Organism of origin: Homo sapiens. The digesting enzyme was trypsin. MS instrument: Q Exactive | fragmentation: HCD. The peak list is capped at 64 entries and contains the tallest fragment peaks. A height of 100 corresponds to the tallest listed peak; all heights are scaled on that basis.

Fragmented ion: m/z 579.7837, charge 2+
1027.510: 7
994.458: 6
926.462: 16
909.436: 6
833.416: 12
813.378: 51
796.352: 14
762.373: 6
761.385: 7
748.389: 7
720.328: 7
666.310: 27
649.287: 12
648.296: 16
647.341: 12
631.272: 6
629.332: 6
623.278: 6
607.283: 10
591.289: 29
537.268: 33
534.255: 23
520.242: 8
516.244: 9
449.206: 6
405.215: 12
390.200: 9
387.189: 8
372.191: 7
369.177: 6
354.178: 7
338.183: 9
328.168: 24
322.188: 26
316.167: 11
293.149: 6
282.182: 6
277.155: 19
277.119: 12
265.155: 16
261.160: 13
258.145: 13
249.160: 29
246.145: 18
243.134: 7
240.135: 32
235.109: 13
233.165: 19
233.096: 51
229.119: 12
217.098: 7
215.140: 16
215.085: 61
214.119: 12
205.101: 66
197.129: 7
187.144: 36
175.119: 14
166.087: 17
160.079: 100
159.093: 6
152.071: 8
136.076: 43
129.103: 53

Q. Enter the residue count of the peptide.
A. 9 residues in total.

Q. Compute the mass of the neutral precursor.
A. From (m/z − 1.00728) × 2 we get 1157.553 Da.

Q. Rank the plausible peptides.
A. MTIFEKENF
Reliability: 99%

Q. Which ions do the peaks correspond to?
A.
  166.087 y1
  537.268 y4
  666.310 y5
  813.378 y6
  926.462 y7
  1027.510 y8
  233.096 b2
  520.242 y4-NH3
  648.296 y5-H2O
  649.287 y5-NH3
  796.352 y6-NH3
  909.436 y7-NH3
  215.085 b2-H2O
  328.168 b3-H2O
  205.101 a2
  354.178 int(KEN-H2O)
  369.177 int(EKE-H2O)
  372.191 int(KEN)
  387.189 int(EKE)
  390.200 int(IFE)
  405.215 int(FEK)
  534.255 int(FEKE)

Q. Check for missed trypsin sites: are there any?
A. The missed-cleavage count is 1, with no cut after K6.

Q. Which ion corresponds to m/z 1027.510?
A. The signal at m/z 1027.510 is annotated y8: the last 8 residues (TIFEKENF), charge 1+.

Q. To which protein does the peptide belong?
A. Beta-crystallin A3 (CRYBA1, P05813), residues 126 to 134.

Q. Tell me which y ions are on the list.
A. y1, y4, y5, y6, y7 and y8.